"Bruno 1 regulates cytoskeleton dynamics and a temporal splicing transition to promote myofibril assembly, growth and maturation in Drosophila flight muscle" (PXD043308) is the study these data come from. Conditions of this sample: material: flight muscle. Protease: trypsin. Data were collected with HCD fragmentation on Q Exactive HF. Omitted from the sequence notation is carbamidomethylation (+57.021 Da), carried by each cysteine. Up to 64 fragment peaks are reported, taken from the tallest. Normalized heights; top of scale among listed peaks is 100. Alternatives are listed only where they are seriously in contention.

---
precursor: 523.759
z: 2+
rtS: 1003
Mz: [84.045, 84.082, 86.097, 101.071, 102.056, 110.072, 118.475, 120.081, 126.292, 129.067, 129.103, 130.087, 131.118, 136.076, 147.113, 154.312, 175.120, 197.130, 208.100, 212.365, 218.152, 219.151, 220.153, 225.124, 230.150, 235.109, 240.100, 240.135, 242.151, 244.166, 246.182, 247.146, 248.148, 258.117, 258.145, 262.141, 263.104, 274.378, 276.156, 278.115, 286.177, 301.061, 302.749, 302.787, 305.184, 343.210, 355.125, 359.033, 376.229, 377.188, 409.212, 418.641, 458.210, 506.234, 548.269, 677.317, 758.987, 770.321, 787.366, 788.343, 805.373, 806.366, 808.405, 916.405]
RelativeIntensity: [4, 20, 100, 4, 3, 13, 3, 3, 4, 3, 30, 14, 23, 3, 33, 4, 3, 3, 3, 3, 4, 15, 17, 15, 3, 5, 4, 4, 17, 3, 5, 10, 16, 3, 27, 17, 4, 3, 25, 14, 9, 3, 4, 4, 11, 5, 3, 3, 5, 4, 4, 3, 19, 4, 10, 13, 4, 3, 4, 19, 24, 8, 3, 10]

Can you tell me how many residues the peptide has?
Residues: 9.

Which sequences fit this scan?
IQQENESAK, 0.99

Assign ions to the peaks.
84.045: immonium E-H2O, 84.082: immonium K-NH3, 86.097: immonium L/I, 101.071: immonium Q, 102.056: immonium E, 129.103: y1-H2O, 130.087: y1-NH3, 147.113: y1, 218.152: y2, 225.124: b2-NH3, 242.151: b2, 305.184: y3, 458.210: y8-H2O++, 548.269: y5, 677.317: y6, 787.366: y7-H2O, 788.343: y7-NH3, 805.373: y7, 916.405: y8-NH3

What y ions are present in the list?
y1, y2, y3, y5, y6 and y7.

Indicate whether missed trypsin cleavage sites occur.
No.

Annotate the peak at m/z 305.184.
The ion observed at m/z 305.184 is y3. It represents the last 3 residues (SAK), charge 1+.